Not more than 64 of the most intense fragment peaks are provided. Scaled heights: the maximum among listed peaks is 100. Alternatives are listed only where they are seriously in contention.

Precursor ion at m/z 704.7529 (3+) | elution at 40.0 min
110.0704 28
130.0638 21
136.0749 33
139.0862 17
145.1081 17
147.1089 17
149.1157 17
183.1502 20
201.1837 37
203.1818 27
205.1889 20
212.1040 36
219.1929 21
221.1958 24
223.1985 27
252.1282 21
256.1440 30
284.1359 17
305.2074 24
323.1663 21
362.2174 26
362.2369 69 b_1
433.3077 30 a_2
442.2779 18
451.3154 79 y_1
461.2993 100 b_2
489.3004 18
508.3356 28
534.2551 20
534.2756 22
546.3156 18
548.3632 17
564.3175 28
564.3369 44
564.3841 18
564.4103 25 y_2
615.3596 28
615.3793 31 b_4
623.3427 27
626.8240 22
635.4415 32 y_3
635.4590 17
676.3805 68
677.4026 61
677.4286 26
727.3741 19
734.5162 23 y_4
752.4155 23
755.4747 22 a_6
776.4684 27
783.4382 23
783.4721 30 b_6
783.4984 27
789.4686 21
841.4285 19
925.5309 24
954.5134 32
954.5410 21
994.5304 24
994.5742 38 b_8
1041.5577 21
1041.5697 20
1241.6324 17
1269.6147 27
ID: (itraq8)-GVPGPAPNPWTVALK(itraq8)
Posterior probability: 0.99
Mods: an iTRAQ 8-plex tag on the N-terminus and an iTRAQ 8-plex tag on K15 | Calculated monoisotopic mass: 2111.2353 Da | Precursor mass error: +0.8 ppm | Measured neutral mass: 2111.237 Da | Order taken from the database: P3-G4, P5-A6, P7-N8, P9-T11

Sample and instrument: The specimen is from Felis catus. enzyme=trypsin. Spectrometer: TripleTOF 5600.